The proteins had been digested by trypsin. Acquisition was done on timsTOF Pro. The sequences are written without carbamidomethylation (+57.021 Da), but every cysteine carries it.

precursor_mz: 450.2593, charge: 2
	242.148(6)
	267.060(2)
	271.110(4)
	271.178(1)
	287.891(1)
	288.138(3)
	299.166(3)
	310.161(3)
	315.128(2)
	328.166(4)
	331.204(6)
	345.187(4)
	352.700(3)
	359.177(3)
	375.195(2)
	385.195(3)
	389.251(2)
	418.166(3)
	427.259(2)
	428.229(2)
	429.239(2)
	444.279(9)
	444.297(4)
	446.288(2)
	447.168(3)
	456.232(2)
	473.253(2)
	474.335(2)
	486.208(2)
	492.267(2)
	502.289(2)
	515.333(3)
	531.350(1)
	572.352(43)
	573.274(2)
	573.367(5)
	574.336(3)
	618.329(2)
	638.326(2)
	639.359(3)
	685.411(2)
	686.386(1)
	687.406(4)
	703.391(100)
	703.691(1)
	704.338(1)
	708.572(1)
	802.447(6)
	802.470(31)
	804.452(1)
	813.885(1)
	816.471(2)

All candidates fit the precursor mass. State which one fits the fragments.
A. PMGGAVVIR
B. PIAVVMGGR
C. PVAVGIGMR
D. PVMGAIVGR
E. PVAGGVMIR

D
The number of matched b and y ions is 1 for A, 3 for B, 2 for C, 9 for D and 2 for E.

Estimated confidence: almost certain, 99%
Interpreted peaks:
288.138 internal-VMG
310.161 b3-H2O
328.166 b3
331.204 y3
359.177 internal-VMGA
385.195 b4
427.259 y4-NH3
444.297 y4
456.232 b5
515.333 y5
572.352 y6
703.391 y7
802.470 y8